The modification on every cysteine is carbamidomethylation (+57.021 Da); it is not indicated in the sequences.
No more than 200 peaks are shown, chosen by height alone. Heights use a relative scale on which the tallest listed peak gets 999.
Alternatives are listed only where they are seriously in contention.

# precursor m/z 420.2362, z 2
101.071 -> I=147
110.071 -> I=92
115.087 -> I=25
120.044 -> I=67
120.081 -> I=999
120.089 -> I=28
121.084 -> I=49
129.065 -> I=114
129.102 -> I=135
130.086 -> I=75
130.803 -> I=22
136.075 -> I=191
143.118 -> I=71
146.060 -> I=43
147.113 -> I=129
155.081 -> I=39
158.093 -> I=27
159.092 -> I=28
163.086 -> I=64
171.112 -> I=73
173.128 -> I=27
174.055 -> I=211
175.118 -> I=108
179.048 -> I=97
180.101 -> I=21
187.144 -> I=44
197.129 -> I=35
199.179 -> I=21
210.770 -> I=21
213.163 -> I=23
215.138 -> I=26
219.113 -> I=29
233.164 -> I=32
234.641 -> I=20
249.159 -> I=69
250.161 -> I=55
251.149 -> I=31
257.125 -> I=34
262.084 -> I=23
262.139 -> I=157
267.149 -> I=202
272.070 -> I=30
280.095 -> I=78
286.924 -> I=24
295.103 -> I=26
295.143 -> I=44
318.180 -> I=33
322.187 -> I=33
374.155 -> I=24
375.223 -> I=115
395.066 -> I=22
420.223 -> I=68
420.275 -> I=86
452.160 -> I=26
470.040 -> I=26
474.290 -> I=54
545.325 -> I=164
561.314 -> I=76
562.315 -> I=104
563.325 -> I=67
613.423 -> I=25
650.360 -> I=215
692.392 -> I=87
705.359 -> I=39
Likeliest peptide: FFAVIDK
Confidence in the match: firm, 99%
Monoisotopic mass: 838.4589 Da
Bonds covered: 6 of 6
Measured neutral mass: 838.458 Da
Annotated peaks:
120.081,immonium F
267.149,a2+
545.325,y5+
262.139,y2+
129.102,y1-H2O+
147.113,y1+
375.223,y3+
692.392,y6+
130.086,y1-NH3+
171.112,internal AV
143.118,internal AV-CO
474.290,y4+
121.084,immonium F isotope
295.143,b2+
318.180,internal FAV
219.113,internal FA

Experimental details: Proteins were subjected to digestion with trypsin. Spectra were acquired by HCD fragmentation.